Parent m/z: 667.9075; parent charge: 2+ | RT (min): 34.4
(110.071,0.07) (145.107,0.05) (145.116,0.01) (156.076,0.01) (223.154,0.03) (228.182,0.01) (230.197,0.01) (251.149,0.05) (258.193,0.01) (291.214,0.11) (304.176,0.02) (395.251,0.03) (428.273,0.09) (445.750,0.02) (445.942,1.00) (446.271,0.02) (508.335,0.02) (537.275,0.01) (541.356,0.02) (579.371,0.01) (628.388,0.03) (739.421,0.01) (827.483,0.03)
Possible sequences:
- [iTRAQ4plex]-IHLAQSLHK[iTRAQ4plex] (confident)
PTMs: an iTRAQ 4-plex tag on the N-terminus and an iTRAQ 4-plex tag on K9 | Molecular formula: C55[13C]6H103N17[15N]2O14 | Error: -5.2 ppm | Bonds covered: 8 of 8 | Protein: Exportin-2 (CSE1L, P55060) | Position in protein: 926-934 | Protein's organism: Homo sapiens | Neutral mass: 1333.800 Da
Fragment matches: y(1) (291.214) | y(2) (428.273) | y(3) (541.356) | y(4) (628.388) | y(6) (827.483) | b(1) (258.193) | b(2) (395.251) | b(3) (508.335) | b(4) (579.371) | y(5)-NH3 (739.421) | a(1) (230.197) | immonium H (110.071) | tag ion (145.107)

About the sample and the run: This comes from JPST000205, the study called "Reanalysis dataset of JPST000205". The sample is from Homo sapiens. Conditions of this sample: strain: HCT116; material: cells; health: colorectal cancer; itraq mix: metastatic clone (116, 117) vs non-metastatic parent clone (114, 115). The enzyme used for digestion was trypsin. Run on LTQ Orbitrap Velos.